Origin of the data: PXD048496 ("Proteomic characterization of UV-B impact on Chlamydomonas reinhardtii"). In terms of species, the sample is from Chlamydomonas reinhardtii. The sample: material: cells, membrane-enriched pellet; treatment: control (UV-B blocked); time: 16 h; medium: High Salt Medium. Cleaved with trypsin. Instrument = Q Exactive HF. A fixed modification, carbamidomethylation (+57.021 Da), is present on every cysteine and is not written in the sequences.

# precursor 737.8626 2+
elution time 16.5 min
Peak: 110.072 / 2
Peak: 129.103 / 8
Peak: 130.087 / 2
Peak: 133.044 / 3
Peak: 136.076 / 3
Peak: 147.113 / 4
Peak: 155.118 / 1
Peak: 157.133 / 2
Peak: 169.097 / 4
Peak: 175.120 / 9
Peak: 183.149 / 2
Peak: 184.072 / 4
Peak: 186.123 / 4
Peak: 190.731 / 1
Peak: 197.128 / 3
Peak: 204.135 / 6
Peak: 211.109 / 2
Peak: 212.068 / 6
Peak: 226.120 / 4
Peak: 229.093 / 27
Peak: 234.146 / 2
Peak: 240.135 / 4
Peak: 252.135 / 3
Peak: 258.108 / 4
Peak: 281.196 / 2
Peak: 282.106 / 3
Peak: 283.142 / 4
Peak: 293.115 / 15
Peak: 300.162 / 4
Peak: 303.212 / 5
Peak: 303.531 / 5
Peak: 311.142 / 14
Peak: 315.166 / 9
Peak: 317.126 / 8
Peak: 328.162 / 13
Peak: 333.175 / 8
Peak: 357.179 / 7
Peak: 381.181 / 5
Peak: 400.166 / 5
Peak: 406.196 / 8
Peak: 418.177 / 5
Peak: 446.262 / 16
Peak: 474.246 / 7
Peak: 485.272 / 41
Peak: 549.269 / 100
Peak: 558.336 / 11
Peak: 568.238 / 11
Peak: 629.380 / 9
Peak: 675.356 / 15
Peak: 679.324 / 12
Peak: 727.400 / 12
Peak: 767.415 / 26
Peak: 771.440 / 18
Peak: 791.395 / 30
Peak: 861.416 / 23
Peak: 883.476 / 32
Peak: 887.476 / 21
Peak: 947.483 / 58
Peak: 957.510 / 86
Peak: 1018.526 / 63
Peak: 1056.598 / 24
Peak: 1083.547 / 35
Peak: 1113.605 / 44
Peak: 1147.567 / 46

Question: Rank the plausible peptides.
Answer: NNVEAGVLEPAM[Oxidation]SK (confident)

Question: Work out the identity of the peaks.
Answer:
y1-18: 129.103
y1-17: 130.087
y1: 147.113
b2-17: 212.068
b2: 229.093
y2: 234.146
int. EAG: 258.108
b3: 328.162
int. VEAG: 357.179
y3: 381.181
y9(2+): 474.246
y5-64: 485.272
y5: 549.269
b6-17: 568.238
y7-64: 727.400
y7: 791.395
y9: 947.483
y10: 1018.526
y11: 1147.567
Likely interfering peptide: VTCGVADAAAGGVVAR (2+), giving y1 175.120, b4 418.177, y6 558.336, y11 957.510, y13 1113.605